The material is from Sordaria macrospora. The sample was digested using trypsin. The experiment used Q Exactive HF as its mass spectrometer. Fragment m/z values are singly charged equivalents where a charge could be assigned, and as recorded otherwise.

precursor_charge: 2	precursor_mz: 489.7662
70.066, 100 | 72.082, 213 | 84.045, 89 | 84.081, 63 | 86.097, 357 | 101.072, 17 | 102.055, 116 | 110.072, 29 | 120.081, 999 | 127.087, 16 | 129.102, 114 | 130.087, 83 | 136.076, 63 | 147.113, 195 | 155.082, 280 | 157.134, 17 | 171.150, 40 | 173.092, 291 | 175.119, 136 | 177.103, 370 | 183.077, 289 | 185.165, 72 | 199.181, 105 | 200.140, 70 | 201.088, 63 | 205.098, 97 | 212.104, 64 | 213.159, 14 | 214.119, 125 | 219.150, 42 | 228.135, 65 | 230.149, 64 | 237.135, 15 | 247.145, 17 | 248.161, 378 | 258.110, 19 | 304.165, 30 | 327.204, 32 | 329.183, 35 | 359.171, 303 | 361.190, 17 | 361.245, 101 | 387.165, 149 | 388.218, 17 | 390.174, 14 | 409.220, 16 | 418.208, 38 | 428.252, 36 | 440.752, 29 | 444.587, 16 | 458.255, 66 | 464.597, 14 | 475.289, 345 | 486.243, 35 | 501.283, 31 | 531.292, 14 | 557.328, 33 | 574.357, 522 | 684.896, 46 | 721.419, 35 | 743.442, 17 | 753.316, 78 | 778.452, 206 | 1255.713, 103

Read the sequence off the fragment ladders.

With m/z 489.7662 and charge 2+, the precursor has a neutral mass of 977.518 Da.

The y-ion series, read from the C-terminus, with a start of 19.018 (water plus a proton):
y1 147.113: +128.095 = K
y2 248.161: +101.048 = T
y3 361.245: +113.084 = L/I
y4 475.289: +114.044 = N
y5 574.357: +99.068 = V
y6 721.419: +147.062 = F
y7 778.452: +57.033 = G
Intact peptide (MH+) less the final y ion: 200.07 = a gap (could be A + E, in either order)

Reading from the N-terminal end, the b series starts at a proton (1.007):
b2 201.088: +200.081 = a gap (could be A + E, in either order)
b3 258.110: +57.022 = G

Result: <200.081>GFVNLTK, incomplete where a mass is shown. Leu and Ile weigh the same, so both are written L.

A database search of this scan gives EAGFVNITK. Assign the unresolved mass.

200.081 Da is EA, whose residues add up to 200.080.
Calculated mass 977.518 Da; observed 977.518 Da.

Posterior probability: 99%
Assigned peaks: y1 at 147.113, y2 at 248.161, y3 at 361.245, y4 at 475.289, y5 at 574.357, y6 at 721.419, y7 at 778.452, b2 at 201.088, b3 at 258.110, y1-H2O at 129.102, y1-NH3 at 130.087, y2-H2O at 230.149, y5-NH3 at 557.328, b2-H2O at 183.077, b4-H2O at 387.165, a1 at 102.055, a2 at 173.092, internal-GF-CO at 177.103, internal-NI-CO at 200.140, internal-GF at 205.098, internal-VN at 214.119, internal-FV-CO at 219.150, internal-NI at 228.135, internal-FV at 247.145, internal-GFV at 304.165, internal-VNI at 327.204, internal-NIT at 329.183, internal-FVN at 361.190, internal-GFVN at 418.208, internal-VNIT at 428.252, immonium V at 72.082, immonium E-H2O at 84.045, immonium K-NH3 at 84.081, immonium L/I at 86.097, immonium F at 120.081